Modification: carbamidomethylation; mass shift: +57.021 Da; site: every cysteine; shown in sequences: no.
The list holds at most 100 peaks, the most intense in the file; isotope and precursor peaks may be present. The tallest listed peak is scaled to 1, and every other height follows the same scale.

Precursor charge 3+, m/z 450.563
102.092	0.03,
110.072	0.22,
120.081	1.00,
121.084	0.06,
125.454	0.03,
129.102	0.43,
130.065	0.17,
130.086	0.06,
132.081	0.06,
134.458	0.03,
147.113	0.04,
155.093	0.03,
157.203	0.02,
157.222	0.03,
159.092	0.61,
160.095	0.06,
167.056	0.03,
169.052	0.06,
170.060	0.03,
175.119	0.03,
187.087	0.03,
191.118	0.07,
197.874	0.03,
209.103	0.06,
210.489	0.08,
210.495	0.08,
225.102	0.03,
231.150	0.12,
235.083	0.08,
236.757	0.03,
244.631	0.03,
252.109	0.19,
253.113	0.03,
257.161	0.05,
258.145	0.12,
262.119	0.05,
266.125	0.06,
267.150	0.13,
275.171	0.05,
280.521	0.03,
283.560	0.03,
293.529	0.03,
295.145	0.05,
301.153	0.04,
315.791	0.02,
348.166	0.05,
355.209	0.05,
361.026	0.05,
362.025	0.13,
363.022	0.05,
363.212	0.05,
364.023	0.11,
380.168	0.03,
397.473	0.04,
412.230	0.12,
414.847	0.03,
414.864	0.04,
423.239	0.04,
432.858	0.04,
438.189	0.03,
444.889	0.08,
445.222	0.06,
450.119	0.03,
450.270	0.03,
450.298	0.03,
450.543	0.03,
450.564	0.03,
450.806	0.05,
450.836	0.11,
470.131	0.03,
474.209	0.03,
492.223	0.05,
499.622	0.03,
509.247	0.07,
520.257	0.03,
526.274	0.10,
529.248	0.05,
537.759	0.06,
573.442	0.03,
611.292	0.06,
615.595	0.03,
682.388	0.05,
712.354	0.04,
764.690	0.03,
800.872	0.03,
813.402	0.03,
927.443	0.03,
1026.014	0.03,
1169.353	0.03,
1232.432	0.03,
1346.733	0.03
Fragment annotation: 147.113 = y1; 275.171 = y2; 412.230 = y3; 526.274 = y4; 712.354 = y5; 813.402 = y6; 927.443 = y7; 537.759 = y8²⁺; 611.292 = y9²⁺; 423.239 = b3; 129.102 = y1-H2O; 130.086 = y1-NH3; 257.161 = y2-H2O; 258.145 = y2-NH3; 509.247 = y4-NH3; 348.166 = y5-NH3²⁺; 520.257 = b4-NH3; 444.889 = parent-NH3³⁺; 450.564 = parent³⁺; 252.109 = internal NH; 262.119 = internal FN; 266.125 = internal HQ; 267.150 = internal FF-CO; 295.145 = internal FF; 380.168 = internal NHQ; 438.189 = internal WNH; 110.072 = Imm-H; 120.081 = Imm-F; 159.092 = Imm-W; 121.084 = Imm-F iso1; 160.095 = Imm-W iso1; 253.113 = internal NH iso1; 445.222 = parent-NH3³⁺ iso1
Likeliest peptide: KFFNTWNHQK
Posterior probability: 99%
Competing matches: none
Modified residues: none
Share of listed intensity explained: 60%
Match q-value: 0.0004
Observed mass: 1348.667 Da
Order not shown by the fragments: none

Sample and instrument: Proteins were subjected to digestion with trypsin. Spectra from Q Exactive.